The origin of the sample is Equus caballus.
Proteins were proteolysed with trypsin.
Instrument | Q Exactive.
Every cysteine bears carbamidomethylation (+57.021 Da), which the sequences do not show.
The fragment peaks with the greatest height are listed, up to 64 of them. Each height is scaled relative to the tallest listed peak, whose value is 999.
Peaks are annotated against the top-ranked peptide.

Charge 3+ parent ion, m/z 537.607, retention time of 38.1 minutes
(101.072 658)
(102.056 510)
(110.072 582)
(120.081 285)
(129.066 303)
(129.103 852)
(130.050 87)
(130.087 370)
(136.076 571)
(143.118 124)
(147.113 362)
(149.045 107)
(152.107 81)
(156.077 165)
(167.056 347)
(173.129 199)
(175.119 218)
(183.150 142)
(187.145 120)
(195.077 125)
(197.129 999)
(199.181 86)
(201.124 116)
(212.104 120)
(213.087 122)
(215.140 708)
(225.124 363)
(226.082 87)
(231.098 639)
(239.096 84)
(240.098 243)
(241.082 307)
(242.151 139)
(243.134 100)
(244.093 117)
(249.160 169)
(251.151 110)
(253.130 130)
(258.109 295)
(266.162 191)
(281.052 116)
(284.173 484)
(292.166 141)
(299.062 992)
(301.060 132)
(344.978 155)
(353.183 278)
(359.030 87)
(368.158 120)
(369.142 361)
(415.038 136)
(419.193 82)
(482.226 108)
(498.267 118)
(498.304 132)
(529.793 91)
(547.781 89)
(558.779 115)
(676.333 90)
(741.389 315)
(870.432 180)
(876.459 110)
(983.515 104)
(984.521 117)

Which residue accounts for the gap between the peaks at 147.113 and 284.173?
Spacing 137.060 -> histidine (H), residue mass 137.059.

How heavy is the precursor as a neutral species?
(m/z − 1.00728) × 3 = 1609.799 Da.

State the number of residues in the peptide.
Its length is 13 residues.

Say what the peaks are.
{"147.113": "y(1) +K", "284.173": "y(2) +H", "498.304": "y(4) +TL", "983.515": "y(8)", "243.134": "b(2) +EL", "129.103": "y(1)-H2O", "130.087": "y(1)-NH3", "266.162": "y(2)-H2O", "547.781": "y(9)-NH3²⁺", "676.333": "y(11)-NH3²⁺", "225.124": "b(2)-H2O", "353.183": "b(3)-H2O", "482.226": "b(4)-H2O", "102.056": "a(1)", "215.140": "a(2)", "101.072": "imm Q", "110.072": "imm H", "984.521": "y(8) isotope"}

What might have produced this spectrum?
ELQEQLENETLHK (99%)